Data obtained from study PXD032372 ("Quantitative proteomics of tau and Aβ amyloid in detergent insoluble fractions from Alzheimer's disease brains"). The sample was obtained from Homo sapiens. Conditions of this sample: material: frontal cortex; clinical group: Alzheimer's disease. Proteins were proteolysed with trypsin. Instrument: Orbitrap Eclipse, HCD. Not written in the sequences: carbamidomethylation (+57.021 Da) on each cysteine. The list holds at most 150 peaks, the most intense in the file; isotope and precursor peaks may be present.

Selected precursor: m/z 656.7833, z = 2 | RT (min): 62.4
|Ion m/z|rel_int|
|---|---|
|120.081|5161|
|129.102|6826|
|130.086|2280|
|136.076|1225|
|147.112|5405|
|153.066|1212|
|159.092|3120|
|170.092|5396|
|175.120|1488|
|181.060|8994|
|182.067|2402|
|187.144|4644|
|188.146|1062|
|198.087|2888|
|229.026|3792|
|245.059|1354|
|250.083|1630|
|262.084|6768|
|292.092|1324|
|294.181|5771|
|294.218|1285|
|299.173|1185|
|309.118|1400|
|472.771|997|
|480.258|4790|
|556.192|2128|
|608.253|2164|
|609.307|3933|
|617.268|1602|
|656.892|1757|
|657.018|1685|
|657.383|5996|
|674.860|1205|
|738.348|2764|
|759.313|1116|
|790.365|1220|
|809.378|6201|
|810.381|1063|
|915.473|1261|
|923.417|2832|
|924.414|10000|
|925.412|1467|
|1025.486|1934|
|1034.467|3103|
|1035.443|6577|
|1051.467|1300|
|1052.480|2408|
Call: NM[+15.9949]QNAEEWFK (0.99)
Molecular formula: C57H81N15O19S
Calculated mass: 1311.5554 Da
Precursor mass error: -2.5 ppm
Matched intensity: 45%
Residues whose order the peaks leave open: N1-M2
Peak annotations: 120.081 is imm(F), 129.102 is y1-18, 130.086 is y1-17, 147.112 is y1, 159.092 is imm(W), 198.087 is b2-64, 245.059 is b2-17, 262.084 is b2, 294.181 is y2, 480.258 is y3, 609.307 is y4, 738.348 is y5, 809.378 is y6, 810.381 is y6 iso1, 923.417 is y7, 1034.467 is y8-17, 1051.467 is y8